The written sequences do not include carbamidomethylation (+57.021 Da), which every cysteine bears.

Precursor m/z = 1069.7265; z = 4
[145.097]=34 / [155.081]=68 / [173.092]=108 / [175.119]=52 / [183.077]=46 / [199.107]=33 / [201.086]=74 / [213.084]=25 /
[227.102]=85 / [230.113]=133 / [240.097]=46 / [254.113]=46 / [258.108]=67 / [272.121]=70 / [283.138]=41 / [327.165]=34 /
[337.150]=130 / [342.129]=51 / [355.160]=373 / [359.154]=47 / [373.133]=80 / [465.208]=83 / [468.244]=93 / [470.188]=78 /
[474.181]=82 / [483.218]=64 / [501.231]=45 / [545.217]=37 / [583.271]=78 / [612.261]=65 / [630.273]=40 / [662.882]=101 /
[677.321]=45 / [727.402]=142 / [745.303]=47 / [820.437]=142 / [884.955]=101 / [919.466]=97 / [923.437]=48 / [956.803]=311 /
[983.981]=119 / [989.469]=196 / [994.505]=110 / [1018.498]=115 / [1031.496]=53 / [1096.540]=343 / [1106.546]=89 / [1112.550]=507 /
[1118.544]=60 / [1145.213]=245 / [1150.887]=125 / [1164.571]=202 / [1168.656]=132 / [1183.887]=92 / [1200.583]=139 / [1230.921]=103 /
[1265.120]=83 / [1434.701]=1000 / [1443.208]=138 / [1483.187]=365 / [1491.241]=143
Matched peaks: a2 (173.092), y1 (175.119), b2-H2O (183.077), b2 (201.086), b3-H2O (254.113), b3 (272.121), internal-EDP (342.129), b4-H2O (355.160), internal-TQE (359.154), internal-QED (373.133), internal-PEQL (468.244), internal-QEDP (470.188), internal-TQED (474.181), b5-H2O (483.218), b5 (501.231), b6-H2O (612.261), b6 (630.273), y11++ (662.882), internal-PELEAH (677.321), y12++ (727.402), b7 (745.303), y14++ (820.437), y15++ (884.955), y16-H3PO4++ (919.466), y17-H3PO4++ (983.981), y10 (1168.656)
Matches:
  EAATQEDPEQLPELEAHGVS[Phospho]ES[Phospho]EGEERPVAEEEILLR (probable)
Theoretical neutral mass: 4274.8781 Da
Matched intensity: 30%
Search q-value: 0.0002
Source protein: U3 small nucleolar RNA-associated protein 14 homolog A (UTP14A, Q9BVJ6)
Organism: Homo sapiens
Observed mass: 4274.877 Da
Order taken from the database: E1-A2, T4-Q5, P8-S22, G24-E25, P28-L36

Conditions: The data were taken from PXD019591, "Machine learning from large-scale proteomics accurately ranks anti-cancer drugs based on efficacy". Organism(s): Homo sapiens. Sample details: material: cancer cell line. Peptides were generated by digestion with trypsin. Mass spectrometer: Q Exactive Plus.